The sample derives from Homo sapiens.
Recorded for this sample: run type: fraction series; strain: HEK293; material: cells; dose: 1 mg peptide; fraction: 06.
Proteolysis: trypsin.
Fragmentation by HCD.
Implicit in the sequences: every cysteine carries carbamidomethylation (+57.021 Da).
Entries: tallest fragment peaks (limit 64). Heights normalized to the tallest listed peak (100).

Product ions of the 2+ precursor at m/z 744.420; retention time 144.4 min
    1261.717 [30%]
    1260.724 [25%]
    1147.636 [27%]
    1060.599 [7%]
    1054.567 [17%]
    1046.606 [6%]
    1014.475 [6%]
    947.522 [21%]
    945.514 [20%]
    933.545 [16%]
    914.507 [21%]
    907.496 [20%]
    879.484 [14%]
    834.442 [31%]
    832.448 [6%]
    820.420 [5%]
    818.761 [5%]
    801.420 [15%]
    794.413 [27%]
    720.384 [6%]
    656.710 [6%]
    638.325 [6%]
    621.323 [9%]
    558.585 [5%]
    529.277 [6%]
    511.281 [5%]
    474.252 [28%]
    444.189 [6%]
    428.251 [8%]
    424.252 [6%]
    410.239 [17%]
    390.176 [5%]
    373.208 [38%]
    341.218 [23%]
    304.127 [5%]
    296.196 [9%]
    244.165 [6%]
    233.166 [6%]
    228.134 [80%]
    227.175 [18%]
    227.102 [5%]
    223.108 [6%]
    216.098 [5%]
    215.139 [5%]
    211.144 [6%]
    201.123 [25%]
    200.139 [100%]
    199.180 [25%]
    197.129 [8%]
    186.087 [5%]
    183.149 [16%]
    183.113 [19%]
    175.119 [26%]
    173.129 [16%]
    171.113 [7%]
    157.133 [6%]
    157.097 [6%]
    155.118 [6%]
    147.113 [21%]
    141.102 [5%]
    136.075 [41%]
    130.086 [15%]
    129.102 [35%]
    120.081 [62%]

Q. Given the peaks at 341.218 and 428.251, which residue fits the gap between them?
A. Subtraction gives 87.033, which matches the residue mass of serine (S) (87.032).

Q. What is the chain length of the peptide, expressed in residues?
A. It has 13 residues.

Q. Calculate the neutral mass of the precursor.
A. Mass (neutral) 1486.825 Da, computed as (m/z − 1.00728) × 2.

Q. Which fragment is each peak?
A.
147.113  y1+
373.208  y3+
474.252  y4+
621.323  y5+
720.384  y6+
834.442  y7+
947.522  y8+
1060.599  y9+
1147.636  y10+
1260.724  y11+
228.134  b2+
341.218  b3+
428.251  b4+
129.102  y1-H2O+
130.086  y1-NH3+
410.239  b4-H2O+
200.139  a2+
173.129  internal IS-CO
183.113  internal IS-H2O
199.180  internal II-CO
201.123  internal IS
227.102  internal PQ(deam)
227.175  internal II
120.081  immonium F
1261.717  y11+ 13C

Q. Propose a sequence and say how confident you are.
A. NIISLLNVFTPQ(deam)K (prob. 0.90)